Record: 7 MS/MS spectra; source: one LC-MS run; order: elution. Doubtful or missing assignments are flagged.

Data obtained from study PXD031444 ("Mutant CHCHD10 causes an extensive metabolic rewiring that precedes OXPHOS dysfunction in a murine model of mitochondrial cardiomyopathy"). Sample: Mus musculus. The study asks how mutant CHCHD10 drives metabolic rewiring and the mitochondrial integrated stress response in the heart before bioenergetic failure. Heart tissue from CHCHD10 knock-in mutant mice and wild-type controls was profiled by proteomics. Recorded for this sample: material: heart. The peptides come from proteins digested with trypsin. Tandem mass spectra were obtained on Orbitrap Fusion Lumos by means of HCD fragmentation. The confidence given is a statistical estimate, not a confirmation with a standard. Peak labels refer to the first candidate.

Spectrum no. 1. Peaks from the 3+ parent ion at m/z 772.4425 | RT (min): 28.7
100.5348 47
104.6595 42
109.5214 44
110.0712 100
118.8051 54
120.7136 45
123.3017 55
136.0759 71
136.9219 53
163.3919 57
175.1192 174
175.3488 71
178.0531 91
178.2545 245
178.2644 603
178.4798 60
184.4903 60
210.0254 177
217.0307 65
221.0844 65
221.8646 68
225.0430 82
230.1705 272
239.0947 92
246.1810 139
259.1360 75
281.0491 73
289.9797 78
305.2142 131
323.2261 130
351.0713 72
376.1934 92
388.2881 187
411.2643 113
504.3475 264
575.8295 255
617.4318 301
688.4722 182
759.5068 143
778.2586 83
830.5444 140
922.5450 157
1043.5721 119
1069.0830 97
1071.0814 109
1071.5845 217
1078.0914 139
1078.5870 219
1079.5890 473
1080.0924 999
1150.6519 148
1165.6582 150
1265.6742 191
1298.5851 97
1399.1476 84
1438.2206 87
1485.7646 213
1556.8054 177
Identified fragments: 617.4318 (b3); 504.3475 (b2); 575.8295 (y7(2+)); 1485.7646 (y10); 1265.6742 (y8); 688.4722 (b4); 1556.8054 (y11); 175.1192 (y1); 922.5450 (y5); 1165.6582 (b9); 1150.6519 (y7); 759.5068 (b5); 830.5444 (b6); 305.2142 (tag ion); 376.1934 (y3); 136.0759 (immonium Y)
First choice: K(tmtpro)ALAAAGYDVEK(tmtpro)NNSR, 95%
Formula: C88[13C]14H169N25[15N]4O31
Precursor error: +7.2 ppm
Bonds covered: 10 of 15
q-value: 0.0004
Residues the ladder does not order: K1-A2, G7-Y8, V10-E11, K12-N13, N14-S15

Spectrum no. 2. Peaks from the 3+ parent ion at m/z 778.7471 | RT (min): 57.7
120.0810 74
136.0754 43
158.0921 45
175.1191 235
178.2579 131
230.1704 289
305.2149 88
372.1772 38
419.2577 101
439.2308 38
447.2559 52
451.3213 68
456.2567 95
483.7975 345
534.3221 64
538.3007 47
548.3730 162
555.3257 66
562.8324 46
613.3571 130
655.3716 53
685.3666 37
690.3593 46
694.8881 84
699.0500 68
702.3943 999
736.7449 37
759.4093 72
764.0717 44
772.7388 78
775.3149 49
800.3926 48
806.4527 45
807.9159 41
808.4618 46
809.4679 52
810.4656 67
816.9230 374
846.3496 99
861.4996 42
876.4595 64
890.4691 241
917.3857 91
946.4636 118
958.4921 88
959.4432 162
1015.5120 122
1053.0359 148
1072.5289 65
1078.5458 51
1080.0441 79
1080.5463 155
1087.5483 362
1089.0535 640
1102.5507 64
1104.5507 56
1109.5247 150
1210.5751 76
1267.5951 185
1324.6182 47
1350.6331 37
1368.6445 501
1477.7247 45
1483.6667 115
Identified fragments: 702.3943 (y6); 1368.6445 (y12); 816.9230 (b9(2+)); 483.7975 (b3(2+)); 175.1191 (y1); 1267.5951 (y11); 1109.5247 (y9); 613.3571 (b6(2+)); 1015.5120 (b13-NH3(2+)); 946.4636 (y8); 1483.6667 (y13); 419.2577 (b1); 456.2567 (y4); 305.2149 (tag ion); 958.4921 (y14(2+)); 694.8881 (b7(2+)); 772.7388 (prec-H2O(3+)); 1210.5751 (y10); 120.0810 (immonium F); 759.4093 (b8(2+)); 555.3257 (y5); 534.3221 (b4(2+)); 800.3926 (y7-NH3); 538.3007 (y5-NH3); 562.8324 (b5(2+)); 158.0921 (y1-NH3); 136.0754 (immonium Y); 807.9159 (b9-H2O(2+)); 439.2308 (y4-NH3); 685.3666 (y6-NH3); 1350.6331 (y12-H2O)
First choice: (tmtpro)-NK(tmtpro)DTGTYEDFVE(-h2o)GLR, 85%; alternatively anything else, 15%
Formula: C91[13C]14H162N22[15N]4O33
Precursor error: +2.0 ppm
Bonds covered: 12 of 14
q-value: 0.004
Protein match: Myosin light chain 3 (Myl3, P09542)
Location: 133-147
Residues the ladder does not order: E12-L14

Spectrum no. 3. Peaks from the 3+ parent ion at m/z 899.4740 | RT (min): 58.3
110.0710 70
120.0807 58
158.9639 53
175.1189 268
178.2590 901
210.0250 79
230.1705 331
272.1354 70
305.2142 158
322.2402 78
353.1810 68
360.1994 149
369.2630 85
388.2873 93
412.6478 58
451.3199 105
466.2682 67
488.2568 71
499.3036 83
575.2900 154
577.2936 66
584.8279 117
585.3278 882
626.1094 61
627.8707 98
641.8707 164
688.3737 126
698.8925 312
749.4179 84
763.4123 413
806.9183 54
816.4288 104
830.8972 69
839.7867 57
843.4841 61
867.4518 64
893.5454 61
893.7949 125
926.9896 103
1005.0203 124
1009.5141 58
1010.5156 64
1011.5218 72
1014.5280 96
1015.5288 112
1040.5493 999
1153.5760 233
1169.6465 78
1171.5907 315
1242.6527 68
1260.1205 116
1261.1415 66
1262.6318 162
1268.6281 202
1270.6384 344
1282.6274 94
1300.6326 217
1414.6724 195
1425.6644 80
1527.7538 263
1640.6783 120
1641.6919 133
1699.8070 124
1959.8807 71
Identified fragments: 1040.5493 (y9); 585.3278 (b5(2+)); 763.4123 (b8(2+)); 1171.5907 (y10); 698.8925 (b7(2+)); 175.1189 (y1); 1527.7538 (y13); 1153.5760 (y10-H2O); 1300.6326 (y11); 1414.6724 (y12); 641.8707 (b6(2+)); 305.2142 (tag ion); 575.2900 (y5); 360.1994 (y3); 688.3737 (y6); 893.7949 (prec-NH3(3+)); 1005.0203 (b12(2+)); 1699.8070 (y15); 816.4288 (y7); 1282.6274 (y11-H2O); 369.2630 (b1(2+)); 499.3036 (b3(2+)); 1169.6465 (b5); 1959.8807 (y17); 488.2568 (y4); 272.1354 (y2-NH3); 353.1810 (int. E(-h2o)IQ); 466.2682 (int. E(-h2o)IQL); 577.2936 (y10-H2O(2+))
First choice: (tmtpro)-K(tmtpro)MEGDLNEME(-h2o)IQLSQANR, 90%
Formula: C101[13C]14H192N28[15N]4O37S2
Precursor error: +3.1 ppm
Bonds covered: 13 of 17
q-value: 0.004
Residues the ladder does not order: M2-E3, G4-D5, E10-I11, A16-N17

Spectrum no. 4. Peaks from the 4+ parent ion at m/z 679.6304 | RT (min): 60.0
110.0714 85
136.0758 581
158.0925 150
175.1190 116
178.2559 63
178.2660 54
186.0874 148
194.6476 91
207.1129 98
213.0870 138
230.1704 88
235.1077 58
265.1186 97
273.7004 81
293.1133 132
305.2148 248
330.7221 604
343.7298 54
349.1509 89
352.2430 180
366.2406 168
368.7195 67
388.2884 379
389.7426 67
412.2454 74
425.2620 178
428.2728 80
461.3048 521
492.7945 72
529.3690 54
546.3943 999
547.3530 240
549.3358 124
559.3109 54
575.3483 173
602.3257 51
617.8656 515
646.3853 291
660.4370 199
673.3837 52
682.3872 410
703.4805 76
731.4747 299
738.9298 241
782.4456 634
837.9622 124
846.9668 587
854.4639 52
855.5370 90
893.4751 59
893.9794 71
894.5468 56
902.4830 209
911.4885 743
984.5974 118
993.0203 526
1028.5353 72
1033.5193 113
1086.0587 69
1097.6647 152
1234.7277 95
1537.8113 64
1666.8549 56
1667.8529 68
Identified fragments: 546.3943 (b2); 911.4885 (y12(2+)); 782.4456 (y10(2+)); 330.7221 (b3(2+)); 846.9668 (y11(2+)); 136.0758 (immonium Y); 993.0203 (y13(2+)); 617.8656 (y7(2+)); 682.3872 (y8(2+)); 731.4747 (b4); 305.2148 (tag ion); 738.9298 (y9(2+)); 547.3530 (int. K(tmtpro)N); 902.4830 (y12-H2O(2+)); 660.4370 (b3); 366.2406 (b4(2+)); 1097.6647 (y6); 158.0925 (y1-NH3); 186.0874 (int. NA); 293.1133 (int. YE); 549.3358 (y6(2+)); 837.9622 (y11-H2O(2+)); 175.1190 (y1); 207.1129 (int. AY-CO); 265.1186 (int. YE-CO); 1234.7277 (y7); 855.5370 (y4); 349.1509 (int. NAY); 110.0714 (immonium H); 273.7004 (b2(2+)); 428.2728 (y4(2+)); 703.4805 (a4); 412.2454 (y7(3+)); 1028.5353 (y14(2+)); 492.7945 (y5(2+)); 235.1077 (int. AY); 529.3690 (b2-NH3); 673.3837 (y8-H2O(2+))
First choice: LK(tmtpro)NAYEESLEHLETFK(tmtpro)R, 99%
Formula: C110[13C]14H197N27[15N]4O36
Precursor error: +1.3 ppm
Bonds covered: 13 of 16
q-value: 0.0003
Residues the ladder does not order: L1-K2, T14-K16

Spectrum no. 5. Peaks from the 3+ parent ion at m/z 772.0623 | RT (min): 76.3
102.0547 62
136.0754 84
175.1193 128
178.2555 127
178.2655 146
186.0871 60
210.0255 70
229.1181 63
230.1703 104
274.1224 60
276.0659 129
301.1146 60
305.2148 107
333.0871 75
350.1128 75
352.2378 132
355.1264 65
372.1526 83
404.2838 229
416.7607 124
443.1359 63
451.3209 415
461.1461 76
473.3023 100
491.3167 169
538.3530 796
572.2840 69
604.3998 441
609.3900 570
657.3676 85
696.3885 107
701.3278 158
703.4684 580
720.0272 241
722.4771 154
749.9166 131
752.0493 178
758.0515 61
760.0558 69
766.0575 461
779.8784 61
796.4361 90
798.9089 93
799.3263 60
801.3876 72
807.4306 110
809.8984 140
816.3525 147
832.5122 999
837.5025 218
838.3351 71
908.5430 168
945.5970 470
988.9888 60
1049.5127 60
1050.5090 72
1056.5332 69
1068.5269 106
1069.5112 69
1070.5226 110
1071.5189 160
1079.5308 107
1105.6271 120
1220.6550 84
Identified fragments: 766.0575 (prec-H2O(3+)); 701.3278 (y5); 816.3525 (y6); 809.8984 (y13(2+)); 749.9166 (b10(2+)); 175.1193 (y1); 1070.5226 (b15(2+)); 807.4306 (b11(2+)); 305.2148 (tag ion); 696.3885 (b3); 798.9089 (b11-NH3(2+)); 136.0754 (immonium Y); 801.3876 (y13-NH3(2+)); 572.2840 (y4); 102.0547 (immonium E); 988.9888 (b14(2+)); 799.3263 (y6-NH3)
First choice: (tmtpro)-YLDSVRPLLDDEAYYR and a sodium ion in place of a proton (+21.982 Da), position not fixed by the fragments, 40%; alternatively anything else, 60%

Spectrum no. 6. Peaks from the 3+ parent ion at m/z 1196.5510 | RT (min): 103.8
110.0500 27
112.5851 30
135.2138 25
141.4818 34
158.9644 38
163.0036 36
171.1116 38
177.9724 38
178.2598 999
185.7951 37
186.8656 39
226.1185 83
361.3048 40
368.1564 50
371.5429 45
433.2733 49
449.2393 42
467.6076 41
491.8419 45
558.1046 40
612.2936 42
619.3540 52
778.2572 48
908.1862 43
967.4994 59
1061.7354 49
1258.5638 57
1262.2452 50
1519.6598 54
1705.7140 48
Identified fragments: 967.4994 (b5); 1258.5638 (b7); 1519.6598 (y11); 619.3540 (b2); 433.2733 (b1); 1705.7140 (y13)
First choice: (tmtpro)-QWNYAC(cam)MPTPQSLGEPTEC(cam)WWEEINR at M+1, 60%; alternatively anything else, 40%

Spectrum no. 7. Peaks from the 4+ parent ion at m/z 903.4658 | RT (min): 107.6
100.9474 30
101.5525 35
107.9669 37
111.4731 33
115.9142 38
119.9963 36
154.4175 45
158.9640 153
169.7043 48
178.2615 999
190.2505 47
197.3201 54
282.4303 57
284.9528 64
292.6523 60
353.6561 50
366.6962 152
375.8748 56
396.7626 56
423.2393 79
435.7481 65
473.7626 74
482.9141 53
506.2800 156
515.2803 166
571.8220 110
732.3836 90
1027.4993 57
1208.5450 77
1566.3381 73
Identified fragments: 506.2800 (b2); 732.3836 (b4)
First choice: (tmtpro)-SNPELTTLFESIQK(tmtpro)DTASGPSTDSM(ox)ELS at M+1, 50%; alternatively (tmtpro)-SNPELTTLFESIQK(tmtpro)DTASGP(ox)STDSMELS at M+1, 5%; alternatively anything else, 45%